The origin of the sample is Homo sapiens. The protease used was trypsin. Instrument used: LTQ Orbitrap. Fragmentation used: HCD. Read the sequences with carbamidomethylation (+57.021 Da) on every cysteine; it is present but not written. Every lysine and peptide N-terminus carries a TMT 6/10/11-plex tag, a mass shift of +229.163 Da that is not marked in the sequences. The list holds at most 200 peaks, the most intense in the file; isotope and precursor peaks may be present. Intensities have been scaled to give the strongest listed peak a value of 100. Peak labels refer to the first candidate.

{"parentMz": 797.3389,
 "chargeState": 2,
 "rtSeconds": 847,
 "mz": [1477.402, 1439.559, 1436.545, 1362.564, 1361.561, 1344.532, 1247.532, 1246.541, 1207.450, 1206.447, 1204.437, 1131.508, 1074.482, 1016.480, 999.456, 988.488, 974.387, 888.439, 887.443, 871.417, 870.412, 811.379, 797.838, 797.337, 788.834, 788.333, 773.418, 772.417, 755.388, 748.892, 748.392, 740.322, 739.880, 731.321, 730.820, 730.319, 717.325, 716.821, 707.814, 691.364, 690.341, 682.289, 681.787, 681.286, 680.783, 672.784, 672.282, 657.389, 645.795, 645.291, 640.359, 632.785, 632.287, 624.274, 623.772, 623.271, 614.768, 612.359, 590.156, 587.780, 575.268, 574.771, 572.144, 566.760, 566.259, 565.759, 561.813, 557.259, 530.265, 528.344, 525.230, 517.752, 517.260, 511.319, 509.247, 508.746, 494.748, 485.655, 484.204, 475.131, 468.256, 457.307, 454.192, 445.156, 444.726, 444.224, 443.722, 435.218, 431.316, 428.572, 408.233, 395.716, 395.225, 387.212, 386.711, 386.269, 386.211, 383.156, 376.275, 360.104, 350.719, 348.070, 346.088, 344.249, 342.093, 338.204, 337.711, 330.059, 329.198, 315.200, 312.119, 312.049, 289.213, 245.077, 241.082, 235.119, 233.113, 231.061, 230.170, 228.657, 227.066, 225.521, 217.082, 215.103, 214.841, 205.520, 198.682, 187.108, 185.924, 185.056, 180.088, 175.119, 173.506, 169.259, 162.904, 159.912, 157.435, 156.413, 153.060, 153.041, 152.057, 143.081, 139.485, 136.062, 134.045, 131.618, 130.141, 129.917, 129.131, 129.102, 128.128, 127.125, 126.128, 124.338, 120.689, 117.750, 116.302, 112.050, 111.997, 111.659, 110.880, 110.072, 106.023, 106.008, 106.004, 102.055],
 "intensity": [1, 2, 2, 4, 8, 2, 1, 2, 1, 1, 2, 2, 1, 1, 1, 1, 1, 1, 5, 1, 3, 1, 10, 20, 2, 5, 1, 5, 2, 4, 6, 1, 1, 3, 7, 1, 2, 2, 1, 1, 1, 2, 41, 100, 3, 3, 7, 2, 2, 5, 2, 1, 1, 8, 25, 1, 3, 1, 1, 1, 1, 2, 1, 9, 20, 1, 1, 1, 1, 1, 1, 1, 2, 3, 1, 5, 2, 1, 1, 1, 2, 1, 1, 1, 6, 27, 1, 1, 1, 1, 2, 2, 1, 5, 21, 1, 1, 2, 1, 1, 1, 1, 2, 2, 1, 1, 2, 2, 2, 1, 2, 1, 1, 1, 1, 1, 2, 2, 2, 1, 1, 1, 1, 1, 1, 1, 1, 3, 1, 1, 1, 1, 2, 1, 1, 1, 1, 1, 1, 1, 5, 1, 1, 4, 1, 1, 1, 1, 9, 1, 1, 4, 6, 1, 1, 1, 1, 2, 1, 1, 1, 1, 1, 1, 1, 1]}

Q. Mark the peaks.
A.
134.045 → y1
233.113 → y2
386.269 → b1
457.307 → b2
528.344 → b3
657.389 → b4
772.417 → b5
887.443 → b6
444.224 → b6++
1016.480 → b7
508.746 → b7++
1131.508 → b8
566.259 → b8++
1246.541 → b9
623.772 → b9++
1361.561 → b10
681.286 → b10++
730.820 → b11++
215.103 → y2-H2O
445.156 → y4-H2O
511.319 → b3-NH3
640.359 → b4-NH3
755.388 → b5-NH3
870.412 → b6-NH3
435.218 → b6-H2O++
999.456 → b7-NH3
557.259 → b8-H2O++
614.768 → b9-H2O++
1344.532 → b10-NH3
672.282 → b10-H2O++
988.488 → a7
788.333 → parent-H2O++
797.337 → parent++
143.081 → internal AA
217.082 → internal ED-CO
227.066 → internal ED-H2O
231.061 → internal DD
245.077 → internal ED
342.093 → internal EDD-H2O
346.088 → internal DDD
360.104 → internal EDD
475.131 → internal DDED
102.055 → Imm-E
230.170 → tag ion
126.128 → reporter ion
127.125 → reporter ion
128.128 → reporter ion
129.131 → reporter ion
130.141 → reporter ion
444.726 → b6++ M+1
509.247 → b7++ M+1
566.760 → b8++ M+1
624.274 → b9++ M+1
672.784 → b10-H2O++ M+1
681.787 → b10++ M+1
682.289 → b10++ M+2
731.321 → b11++ M+1
773.418 → b5 M+1
788.834 → parent-H2O++ M+1
797.838 → parent++ M+1
871.417 → b6-NH3 M+1
888.439 → b6 M+1
1362.564 → b10 M+1

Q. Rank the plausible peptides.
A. RAAEDDEDDDVD
Match confidence: near certain

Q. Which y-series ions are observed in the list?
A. y1 and y2.

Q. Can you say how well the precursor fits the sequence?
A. The mass error is -0.5 ppm, as the calculated m/z is 797.3393.

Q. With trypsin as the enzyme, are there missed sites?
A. 1, after R1.